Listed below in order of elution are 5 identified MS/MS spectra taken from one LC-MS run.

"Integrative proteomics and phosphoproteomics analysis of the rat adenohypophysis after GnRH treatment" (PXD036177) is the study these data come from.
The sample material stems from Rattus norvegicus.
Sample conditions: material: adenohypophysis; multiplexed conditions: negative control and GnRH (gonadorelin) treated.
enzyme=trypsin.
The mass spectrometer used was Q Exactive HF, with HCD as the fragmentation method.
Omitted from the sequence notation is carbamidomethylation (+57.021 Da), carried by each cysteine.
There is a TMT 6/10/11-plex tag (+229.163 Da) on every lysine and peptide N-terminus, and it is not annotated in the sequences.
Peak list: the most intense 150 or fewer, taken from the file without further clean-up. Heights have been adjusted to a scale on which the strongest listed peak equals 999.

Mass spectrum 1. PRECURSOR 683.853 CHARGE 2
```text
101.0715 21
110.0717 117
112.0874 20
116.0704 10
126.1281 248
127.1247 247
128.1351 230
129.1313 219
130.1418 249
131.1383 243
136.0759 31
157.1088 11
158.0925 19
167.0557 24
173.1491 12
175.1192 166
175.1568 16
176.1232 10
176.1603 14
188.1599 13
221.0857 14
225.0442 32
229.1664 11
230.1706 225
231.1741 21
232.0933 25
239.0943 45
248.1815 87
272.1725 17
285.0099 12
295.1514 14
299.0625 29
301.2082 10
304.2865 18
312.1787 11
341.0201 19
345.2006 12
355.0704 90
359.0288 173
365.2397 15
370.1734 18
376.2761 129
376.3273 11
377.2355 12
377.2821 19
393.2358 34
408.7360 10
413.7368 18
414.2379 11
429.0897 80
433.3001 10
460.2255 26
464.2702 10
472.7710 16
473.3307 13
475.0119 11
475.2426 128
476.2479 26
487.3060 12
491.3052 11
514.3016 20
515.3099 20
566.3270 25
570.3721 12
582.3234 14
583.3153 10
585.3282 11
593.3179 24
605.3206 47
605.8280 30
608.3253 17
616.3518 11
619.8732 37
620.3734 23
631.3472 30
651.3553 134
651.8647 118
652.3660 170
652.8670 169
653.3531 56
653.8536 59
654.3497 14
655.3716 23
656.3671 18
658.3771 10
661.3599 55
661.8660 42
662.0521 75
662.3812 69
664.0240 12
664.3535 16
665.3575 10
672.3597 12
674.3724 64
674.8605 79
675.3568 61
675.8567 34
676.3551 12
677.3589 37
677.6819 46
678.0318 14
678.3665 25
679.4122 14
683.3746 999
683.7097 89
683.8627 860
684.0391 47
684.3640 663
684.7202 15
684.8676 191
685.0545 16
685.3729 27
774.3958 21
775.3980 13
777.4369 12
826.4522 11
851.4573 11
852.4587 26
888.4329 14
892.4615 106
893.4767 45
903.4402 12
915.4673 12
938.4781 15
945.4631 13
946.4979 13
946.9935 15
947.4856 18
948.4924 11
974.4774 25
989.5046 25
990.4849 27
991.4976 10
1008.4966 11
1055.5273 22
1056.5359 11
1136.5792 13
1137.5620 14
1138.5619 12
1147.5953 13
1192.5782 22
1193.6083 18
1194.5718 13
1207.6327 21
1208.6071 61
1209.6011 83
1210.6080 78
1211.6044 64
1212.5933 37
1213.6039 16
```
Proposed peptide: YAEALDYHR
Conf.: 99%
Other contenders: none found
Elemental formula: C59[13C]4H92N15[15N]O18; Monoisotopic mass: 1365.6880 Da; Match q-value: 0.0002; Protein's organism: Rattus norvegicus
Assignments: y1 175.1192, y2 312.1787, y3 475.2426, y6 774.3958, y7 903.4402, y8 974.4774, b1 393.2358, b2 464.2702, b3 593.3179, b4 664.3535, b5 777.4369, b6 892.4615, b7 1055.5273, b8 1192.5782, y1-H2O 157.1088, y1-NH3 158.0925, y2-NH3 295.1514, a1 365.2397, imm H 110.0717, imm R-NH3 112.0874, imm Y 136.0759, tag ion 230.1706, reporter ion 126.1281, reporter ion 127.1247, reporter ion 128.1351, reporter ion 129.1313, reporter ion 130.1418, reporter ion 131.1383, y1 13C 176.1232, tag ion 13C 231.1741, y3 13C 476.2479, b4 13C 665.3575, y6 13C 775.3980, b7 13C 1056.5359

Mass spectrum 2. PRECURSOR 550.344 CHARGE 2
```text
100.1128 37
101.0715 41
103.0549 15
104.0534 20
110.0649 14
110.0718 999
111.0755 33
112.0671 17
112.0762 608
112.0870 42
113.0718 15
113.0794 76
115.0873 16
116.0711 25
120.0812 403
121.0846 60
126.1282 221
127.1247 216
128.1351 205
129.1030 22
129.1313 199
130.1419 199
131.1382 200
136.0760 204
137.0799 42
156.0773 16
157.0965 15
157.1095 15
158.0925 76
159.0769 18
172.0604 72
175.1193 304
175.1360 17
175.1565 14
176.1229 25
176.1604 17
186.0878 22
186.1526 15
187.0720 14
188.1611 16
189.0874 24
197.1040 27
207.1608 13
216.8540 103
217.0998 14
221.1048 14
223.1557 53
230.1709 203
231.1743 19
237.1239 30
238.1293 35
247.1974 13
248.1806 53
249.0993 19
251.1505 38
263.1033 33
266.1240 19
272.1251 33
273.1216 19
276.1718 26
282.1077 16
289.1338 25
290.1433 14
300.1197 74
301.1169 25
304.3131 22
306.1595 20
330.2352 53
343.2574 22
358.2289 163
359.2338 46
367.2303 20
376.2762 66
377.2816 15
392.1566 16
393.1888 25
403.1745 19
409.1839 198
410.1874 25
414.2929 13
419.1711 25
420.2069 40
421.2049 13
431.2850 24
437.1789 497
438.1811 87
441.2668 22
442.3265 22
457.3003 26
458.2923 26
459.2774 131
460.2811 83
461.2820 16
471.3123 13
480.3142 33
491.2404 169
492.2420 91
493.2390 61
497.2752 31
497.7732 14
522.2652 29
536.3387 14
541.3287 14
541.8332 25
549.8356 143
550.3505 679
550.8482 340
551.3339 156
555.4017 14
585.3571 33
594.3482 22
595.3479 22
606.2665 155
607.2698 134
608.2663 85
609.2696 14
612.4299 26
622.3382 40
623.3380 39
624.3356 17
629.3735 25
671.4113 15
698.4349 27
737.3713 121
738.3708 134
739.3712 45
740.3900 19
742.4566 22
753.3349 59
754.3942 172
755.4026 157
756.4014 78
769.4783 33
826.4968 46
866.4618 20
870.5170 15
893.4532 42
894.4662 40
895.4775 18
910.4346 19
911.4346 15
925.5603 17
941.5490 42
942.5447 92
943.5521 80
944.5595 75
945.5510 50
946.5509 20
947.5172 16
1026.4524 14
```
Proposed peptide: QLNLAGVR
Conf.: 90%
Other contenders: none found
Elemental formula: C45[13C]4H87N14[15N]O13; Monoisotopic mass: 1098.6712 Da; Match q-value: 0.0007; Protein's organism: Rattus norvegicus
Assignments: y1 175.1193, y6 629.3735, y7 742.4566, b1 358.2289, b2 471.3123, b3 585.3571, b4 698.4349, b5 769.4783, b6 826.4968, b7 925.5603, y1-H2O 157.1095, y1-NH3 158.0925, a1 330.2352, parent-NH3(2+) 541.8332, imm Q 101.0715, imm R-NH3 112.0870, tag ion 230.1709, reporter ion 126.1282, reporter ion 127.1247, reporter ion 128.1351, reporter ion 129.1313, reporter ion 130.1419, reporter ion 131.1382, y1 13C 176.1229, tag ion 13C 231.1743, b1 13C 359.2338

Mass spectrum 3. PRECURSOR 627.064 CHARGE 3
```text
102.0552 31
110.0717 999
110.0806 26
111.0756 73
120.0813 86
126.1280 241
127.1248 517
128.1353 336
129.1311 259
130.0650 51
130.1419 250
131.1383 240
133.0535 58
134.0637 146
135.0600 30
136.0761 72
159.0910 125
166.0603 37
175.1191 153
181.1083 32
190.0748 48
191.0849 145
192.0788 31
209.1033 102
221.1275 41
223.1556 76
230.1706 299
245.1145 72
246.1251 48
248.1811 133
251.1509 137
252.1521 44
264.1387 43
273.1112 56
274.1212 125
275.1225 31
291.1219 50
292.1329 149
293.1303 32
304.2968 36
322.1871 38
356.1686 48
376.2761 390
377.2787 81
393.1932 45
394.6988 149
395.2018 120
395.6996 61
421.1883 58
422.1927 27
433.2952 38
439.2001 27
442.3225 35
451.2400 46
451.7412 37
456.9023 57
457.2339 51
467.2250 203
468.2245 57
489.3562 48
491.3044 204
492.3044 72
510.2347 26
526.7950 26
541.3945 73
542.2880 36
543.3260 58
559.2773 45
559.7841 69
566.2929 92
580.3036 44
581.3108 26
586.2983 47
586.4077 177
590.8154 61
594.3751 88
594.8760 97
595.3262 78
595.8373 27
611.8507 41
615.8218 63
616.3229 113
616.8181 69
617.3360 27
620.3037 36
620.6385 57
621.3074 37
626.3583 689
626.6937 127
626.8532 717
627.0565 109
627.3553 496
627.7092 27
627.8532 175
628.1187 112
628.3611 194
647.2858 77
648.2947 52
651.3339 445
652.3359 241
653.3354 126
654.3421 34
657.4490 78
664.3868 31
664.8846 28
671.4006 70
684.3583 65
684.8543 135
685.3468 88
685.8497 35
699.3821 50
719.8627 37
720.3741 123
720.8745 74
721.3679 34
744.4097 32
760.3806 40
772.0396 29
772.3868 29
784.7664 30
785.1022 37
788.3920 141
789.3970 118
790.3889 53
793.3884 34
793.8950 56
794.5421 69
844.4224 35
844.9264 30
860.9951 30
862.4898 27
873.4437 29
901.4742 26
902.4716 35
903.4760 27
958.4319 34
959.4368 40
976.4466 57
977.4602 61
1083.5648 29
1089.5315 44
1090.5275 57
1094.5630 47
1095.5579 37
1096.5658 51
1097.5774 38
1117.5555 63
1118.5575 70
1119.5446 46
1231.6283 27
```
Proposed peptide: VLVPGVPGHHAPIK
Conf.: 95%
Other contenders: none found
Elemental formula: C83[13C]8H149N21[15N]2O19; Monoisotopic mass: 1878.1609 Da; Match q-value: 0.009; Protein's organism: Rattus norvegicus
Assignments: y1 376.2761, y2 489.3562, y3 586.4077, y4 657.4490, y8(2+) 543.3260, b2 442.3225, b3 541.3945, b6 794.5421, parent(3+) 627.0565, imm H 110.0717, tag ion 230.1706, reporter ion 126.1280, reporter ion 127.1248, reporter ion 128.1353, reporter ion 129.1311, reporter ion 130.1419, reporter ion 131.1383, imm H 13C 111.0756, y1 13C 377.2787

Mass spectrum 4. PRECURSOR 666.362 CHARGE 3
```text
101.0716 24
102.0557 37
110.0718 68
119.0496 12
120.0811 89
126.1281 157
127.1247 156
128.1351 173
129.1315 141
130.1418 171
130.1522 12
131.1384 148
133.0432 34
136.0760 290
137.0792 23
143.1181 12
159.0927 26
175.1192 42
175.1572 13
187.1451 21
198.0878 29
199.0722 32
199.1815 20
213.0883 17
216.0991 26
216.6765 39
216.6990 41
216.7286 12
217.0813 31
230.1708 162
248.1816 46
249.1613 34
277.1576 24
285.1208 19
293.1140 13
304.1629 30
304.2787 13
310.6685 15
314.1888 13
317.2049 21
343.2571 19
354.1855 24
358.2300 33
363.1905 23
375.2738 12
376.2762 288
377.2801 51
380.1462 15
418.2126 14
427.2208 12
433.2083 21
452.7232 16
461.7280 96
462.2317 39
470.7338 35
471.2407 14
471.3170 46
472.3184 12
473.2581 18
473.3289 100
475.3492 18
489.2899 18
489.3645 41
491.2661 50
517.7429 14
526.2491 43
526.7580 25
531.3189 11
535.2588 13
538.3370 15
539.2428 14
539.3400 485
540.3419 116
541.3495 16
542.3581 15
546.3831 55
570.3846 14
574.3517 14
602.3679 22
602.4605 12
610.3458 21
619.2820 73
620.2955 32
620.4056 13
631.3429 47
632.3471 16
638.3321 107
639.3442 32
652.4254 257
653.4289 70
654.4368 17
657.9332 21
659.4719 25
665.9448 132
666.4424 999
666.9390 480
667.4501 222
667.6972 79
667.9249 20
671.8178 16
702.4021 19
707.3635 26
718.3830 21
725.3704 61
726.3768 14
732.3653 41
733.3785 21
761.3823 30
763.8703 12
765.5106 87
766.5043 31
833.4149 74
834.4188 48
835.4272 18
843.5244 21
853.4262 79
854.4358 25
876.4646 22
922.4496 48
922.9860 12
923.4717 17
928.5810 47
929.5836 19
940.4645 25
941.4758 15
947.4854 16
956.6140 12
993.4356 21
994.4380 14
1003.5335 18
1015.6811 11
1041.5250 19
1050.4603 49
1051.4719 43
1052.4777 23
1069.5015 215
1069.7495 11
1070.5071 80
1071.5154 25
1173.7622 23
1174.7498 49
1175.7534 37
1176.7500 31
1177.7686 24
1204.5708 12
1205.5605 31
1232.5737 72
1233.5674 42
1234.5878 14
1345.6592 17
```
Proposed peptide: SSSFSQSEYLIYK
Conf.: 99%
Other contenders: none found
Elemental formula: C86[13C]8H143N17[15N]2O28; Monoisotopic mass: 1996.0559 Da; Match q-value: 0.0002; Protein's organism: Rattus norvegicus
Assignments: y1 376.2762, y2 539.3400, y3 652.4254, y4 765.5106, y5 928.5810, b1 317.2049, b3 491.2661, b4 638.3321, b5 725.3704, b6 853.4262, b7 940.4645, b8 1069.5015, b9 1232.5737, b10 1345.6592, b3-H2O 473.2581, b5-H2O 707.3635, b7-H2O 922.4496, a4 610.3458, a9 1204.5708, int SQ-H2O 198.0878, int SE-H2O 199.0722, int SQ 216.0991, int SE 217.0813, int YL-CO 249.1613, int YL 277.1576, int EY 293.1140, int SEY 380.1462, imm Q 101.0716, imm E 102.0557, imm F 120.0811, imm Y 136.0760, tag ion 230.1708, reporter ion 126.1281, reporter ion 127.1247, reporter ion 128.1351, reporter ion 129.1315, reporter ion 130.1418, reporter ion 131.1384, imm Y 13C 137.0792, y1 13C 377.2801, y2 13C 540.3419, y2 13C2 541.3495, y3 13C 653.4289, y3 13C2 654.4368, b5 13C 726.3768, b6 13C 854.4358, y5 13C 929.5836, b7 13C 941.4758, b8 13C 1070.5071, b8 13C2 1071.5154, b9 13C 1233.5674
Looks chimeric with: QICSCDGLTIWEER/3 at m/z 665.99, with y1 175.1192, y2 304.1629, y3 433.2083, b2 471.3170, y4 619.2820, b3 631.3429, b4 718.3830, y5 732.3653, y6 833.4149, b6 993.4356, b7 1050.4603

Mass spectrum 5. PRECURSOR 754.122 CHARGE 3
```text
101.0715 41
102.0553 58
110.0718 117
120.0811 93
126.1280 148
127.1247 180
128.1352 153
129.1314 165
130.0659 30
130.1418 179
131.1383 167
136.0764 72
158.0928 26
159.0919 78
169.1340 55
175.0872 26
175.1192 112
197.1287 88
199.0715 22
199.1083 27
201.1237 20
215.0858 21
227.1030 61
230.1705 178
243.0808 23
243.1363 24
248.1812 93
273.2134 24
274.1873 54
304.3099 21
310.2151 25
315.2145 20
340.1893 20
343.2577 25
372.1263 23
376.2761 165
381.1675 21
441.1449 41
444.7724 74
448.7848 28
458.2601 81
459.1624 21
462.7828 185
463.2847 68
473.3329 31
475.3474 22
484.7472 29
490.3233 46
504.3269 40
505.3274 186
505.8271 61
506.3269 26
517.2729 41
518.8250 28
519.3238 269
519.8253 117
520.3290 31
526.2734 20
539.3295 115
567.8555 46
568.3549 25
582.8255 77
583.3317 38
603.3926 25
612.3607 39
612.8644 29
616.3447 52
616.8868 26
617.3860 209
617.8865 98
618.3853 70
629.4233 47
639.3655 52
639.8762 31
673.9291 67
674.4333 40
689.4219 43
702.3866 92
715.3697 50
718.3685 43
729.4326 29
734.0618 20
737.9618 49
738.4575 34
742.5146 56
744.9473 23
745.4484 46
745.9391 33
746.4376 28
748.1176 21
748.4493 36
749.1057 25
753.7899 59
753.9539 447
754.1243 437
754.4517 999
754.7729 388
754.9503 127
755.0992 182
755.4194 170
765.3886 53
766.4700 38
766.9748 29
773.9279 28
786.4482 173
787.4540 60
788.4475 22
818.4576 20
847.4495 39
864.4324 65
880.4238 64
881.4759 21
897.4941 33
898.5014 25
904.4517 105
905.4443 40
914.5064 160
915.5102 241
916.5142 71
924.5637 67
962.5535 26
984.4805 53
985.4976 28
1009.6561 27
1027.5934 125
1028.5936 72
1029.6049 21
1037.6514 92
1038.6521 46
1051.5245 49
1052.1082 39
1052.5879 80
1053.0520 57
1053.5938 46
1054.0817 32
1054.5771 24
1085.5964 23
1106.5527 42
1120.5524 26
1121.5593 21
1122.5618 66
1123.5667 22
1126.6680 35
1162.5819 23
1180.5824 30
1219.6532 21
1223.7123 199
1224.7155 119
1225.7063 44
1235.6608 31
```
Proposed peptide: KYSSIPVIQGIVNEVR
Conf.: 99%
Other contenders: none found
Elemental formula: C97[13C]8H176N24[15N]2O28; Monoisotopic mass: 2259.3356 Da; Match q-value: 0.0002
Assignments: y1 175.1192, y2 274.1873, y4 517.2729, y5 616.3447, y6 729.4326, y7 786.4482, y8 914.5064, y9 1027.5934, y10 1126.6680, y11 1223.7123, y11(2+) 612.3607, b4 924.5637, b4(2+) 462.7828, b5 1037.6514, b5(2+) 519.3238, b6(2+) 567.8555, b7(2+) 617.3860, b8(2+) 673.9291, b9(2+) 737.9618, b10(2+) 766.4700, y1-NH3 158.0928, y8-NH3 897.4941, parent-H2O(3+) 748.1176, parent-NH3(3+) 748.4493, parent(3+) 754.1243, int IPV 310.2151, imm Q 101.0715, imm E 102.0553, imm Y 136.0764, tag ion 230.1705, reporter ion 126.1280, reporter ion 127.1247, reporter ion 128.1352, reporter ion 129.1314, reporter ion 130.1418, reporter ion 131.1383, b4(2+) 13C 463.2847, b5(2+) 13C 519.8253, b5(2+) 13C2 520.3290, b6(2+) 13C 568.3549, y11(2+) 13C 612.8644, b7(2+) 13C 617.8865, b7(2+) 13C2 618.3853, b8(2+) 13C 674.4333, b9(2+) 13C 738.4575, b10(2+) 13C 766.9748, y7 13C 787.4540, y8-NH3 13C 898.5014, y9 13C 1028.5936, y9 13C2 1029.6049, b5 13C 1038.6521, y11 13C 1224.7155